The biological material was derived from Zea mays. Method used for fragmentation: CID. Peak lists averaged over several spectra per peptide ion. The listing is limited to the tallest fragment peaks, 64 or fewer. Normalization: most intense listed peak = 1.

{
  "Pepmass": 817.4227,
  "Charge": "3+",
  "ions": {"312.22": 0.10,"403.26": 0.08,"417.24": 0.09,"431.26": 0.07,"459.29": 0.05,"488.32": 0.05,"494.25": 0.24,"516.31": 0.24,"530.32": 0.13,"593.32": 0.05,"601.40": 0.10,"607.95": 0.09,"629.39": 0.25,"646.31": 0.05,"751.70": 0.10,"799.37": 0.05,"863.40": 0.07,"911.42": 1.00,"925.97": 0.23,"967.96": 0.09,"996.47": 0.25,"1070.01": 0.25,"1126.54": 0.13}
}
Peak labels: y4 494.25, y5 593.32, y17++ 911.42, y18++ 967.96, y19++ 996.47, y20++ 1070.01, y21++ 1126.54, b3 312.22, b4 459.29, b5 516.31, b6 629.39, a5 488.32, a6 601.40, internal-VIFG 417.24, internal-IFGL 431.26
Candidate: VVIFGLPGAYTGVC[Carbamidomethyl]SQAHVPSYK
Confidence in the match: 0.90
Calculated mass: 2449.2464 Da | Intensity explained: 79% | Cleavages seen: 7 of 22 | Order not shown by the fragments: P7-H18, P20-K23